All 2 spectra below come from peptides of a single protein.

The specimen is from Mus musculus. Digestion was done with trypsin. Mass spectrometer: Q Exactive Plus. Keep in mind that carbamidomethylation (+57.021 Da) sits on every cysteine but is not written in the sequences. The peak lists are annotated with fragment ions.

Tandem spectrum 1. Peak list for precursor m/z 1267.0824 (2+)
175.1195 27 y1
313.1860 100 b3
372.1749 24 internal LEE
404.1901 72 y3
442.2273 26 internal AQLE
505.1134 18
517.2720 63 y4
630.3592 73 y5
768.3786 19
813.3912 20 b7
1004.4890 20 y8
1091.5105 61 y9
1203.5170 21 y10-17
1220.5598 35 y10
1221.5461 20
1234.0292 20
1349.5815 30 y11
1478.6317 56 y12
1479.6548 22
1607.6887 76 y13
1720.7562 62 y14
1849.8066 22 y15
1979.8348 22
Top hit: IAQLEEELEEEQ(+0.98)SNMELLNDR
Est. probability: 0.98
Other candidates: none

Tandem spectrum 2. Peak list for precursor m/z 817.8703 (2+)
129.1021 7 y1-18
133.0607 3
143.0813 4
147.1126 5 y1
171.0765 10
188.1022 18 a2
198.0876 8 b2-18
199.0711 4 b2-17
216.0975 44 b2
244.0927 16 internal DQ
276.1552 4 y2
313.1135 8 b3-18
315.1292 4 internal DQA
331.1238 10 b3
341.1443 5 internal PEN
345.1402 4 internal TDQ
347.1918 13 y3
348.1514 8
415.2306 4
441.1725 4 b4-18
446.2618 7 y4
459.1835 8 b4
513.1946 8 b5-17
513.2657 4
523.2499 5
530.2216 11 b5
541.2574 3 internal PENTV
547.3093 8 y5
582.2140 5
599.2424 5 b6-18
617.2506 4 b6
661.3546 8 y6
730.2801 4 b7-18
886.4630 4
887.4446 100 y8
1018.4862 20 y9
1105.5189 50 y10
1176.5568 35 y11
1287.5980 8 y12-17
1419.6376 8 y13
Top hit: NTDQASMPENTVAQ(+0.98)K
Est. probability: 0.99
Other candidates: none

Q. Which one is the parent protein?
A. Myosin-10 (Myh10, Q61879).